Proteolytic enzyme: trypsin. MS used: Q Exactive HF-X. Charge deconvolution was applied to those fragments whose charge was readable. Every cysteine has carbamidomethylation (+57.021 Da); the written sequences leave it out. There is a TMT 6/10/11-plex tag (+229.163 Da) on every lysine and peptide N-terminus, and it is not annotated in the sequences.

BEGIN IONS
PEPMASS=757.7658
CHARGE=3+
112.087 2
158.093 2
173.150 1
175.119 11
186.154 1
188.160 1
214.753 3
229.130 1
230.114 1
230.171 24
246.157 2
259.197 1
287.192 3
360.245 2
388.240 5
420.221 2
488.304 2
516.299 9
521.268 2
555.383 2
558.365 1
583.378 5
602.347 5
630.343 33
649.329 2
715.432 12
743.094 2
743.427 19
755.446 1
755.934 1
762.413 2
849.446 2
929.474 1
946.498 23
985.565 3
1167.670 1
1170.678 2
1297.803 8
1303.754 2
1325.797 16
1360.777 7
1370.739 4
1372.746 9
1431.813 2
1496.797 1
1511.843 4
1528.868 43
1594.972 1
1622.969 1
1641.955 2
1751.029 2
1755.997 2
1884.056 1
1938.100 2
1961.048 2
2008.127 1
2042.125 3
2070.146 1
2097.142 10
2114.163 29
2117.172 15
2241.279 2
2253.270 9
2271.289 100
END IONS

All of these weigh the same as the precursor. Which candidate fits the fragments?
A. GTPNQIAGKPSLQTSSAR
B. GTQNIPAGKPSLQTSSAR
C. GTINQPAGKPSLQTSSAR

It's B: GTQNIPAGKPSLQTSSAR. Matching b and y ions: 19 for A, 24 for B and 21 for C.

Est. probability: 99%
Peak labels: 112.087 is Imm-R-NH3, 158.093 is y1-NH3, 175.119 is y1, 229.130 is y2-NH3, 230.114 is internal-TQ, 230.171 is intact tag, 246.157 is y2, 259.197 is a1, 287.192 is b1, 360.245 is a2, 388.240 is b2, 420.221 is y4, 488.304 is a3, 516.299 is b3, 521.268 is y5, 583.378 is internal-PAGK, 602.347 is a4, 630.343 is b4, 649.329 is y6, 715.432 is a5, 743.427 is b5, 755.446 is b11(2+), 755.934 is y13-H2O(2+), 762.413 is y7, 849.446 is y8, 929.474 is y9-NH3, 946.498 is y9, 1297.803 is a9, 1303.754 is y10, 1325.797 is b9, 1360.777 is y11, 1431.813 is y12, 1511.843 is y13-NH3, 1528.868 is y13, 1594.972 is a12, 1622.969 is b12, 1641.955 is y14, 1751.029 is b13, 1755.997 is y15, 1884.056 is y16, 2008.127 is b16-H2O, 2271.289 is precursor